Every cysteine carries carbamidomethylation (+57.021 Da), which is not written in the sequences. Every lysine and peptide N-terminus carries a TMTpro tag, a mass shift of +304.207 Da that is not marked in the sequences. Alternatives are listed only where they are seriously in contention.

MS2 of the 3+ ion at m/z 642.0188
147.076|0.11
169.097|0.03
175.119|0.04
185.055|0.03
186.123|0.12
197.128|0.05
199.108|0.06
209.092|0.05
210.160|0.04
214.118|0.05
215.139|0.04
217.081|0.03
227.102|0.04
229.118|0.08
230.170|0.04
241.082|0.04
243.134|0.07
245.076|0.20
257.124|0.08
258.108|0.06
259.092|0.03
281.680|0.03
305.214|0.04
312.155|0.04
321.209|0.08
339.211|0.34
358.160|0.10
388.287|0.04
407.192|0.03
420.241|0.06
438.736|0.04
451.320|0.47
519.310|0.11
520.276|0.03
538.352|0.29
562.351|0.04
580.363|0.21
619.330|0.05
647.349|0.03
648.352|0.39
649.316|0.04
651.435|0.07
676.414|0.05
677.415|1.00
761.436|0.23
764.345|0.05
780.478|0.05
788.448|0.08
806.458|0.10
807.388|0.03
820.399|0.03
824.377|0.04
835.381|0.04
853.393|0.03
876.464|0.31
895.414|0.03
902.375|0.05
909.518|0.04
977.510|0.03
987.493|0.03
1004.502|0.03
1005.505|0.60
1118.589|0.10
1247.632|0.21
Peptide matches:
#1 DVELN(+0.98)ELEPEK (prob. 0.99)
PTMs: deamidation on N5; Molecular formula: C72[13C]14H140N14[15N]4O30; Calculated mass: 1923.0334 Da; Error: +0.6 ppm; Intensity explained: 73%; Bond coverage: 10 of 10; Taxon: Mus musculus; Neutral mass: 1923.035 Da; Order not shown by the fragments: none
Matched peaks: 451.320 y1, 580.363 y2, 677.415 y3, 339.211 y3^2+, 806.458 y4, 420.241 b1, 519.310 b2, 648.352 b3, 761.436 b4, 876.464 b5, 1005.505 b6, 1118.589 b7, 1247.632 b8, 562.351 y2-H2O, 281.680 y2-H2O^2+, 788.448 y4-H2O, 987.493 b6-H2O, 977.510 a6, 199.108 int(EP-CO), 209.092 int(EP-H2O), 215.139 int(EL-CO), 217.081 int(N(+0.98)E-CO), 227.102 int(EP), 229.118 int(VE), 243.134 int(EL), 245.076 int(N(+0.98)E), 358.160 int(ELN(+0.98)), 305.214 tag ion

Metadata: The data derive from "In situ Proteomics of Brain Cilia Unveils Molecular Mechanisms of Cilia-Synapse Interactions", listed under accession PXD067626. Sample organism: Mus musculus. Sample conditions: extract: streptavidin-enriched biotinylated proteins; fraction: fraction 1. Proteins were subjected to digestion with trypsin. Spectra were acquired by HCD fragmentation.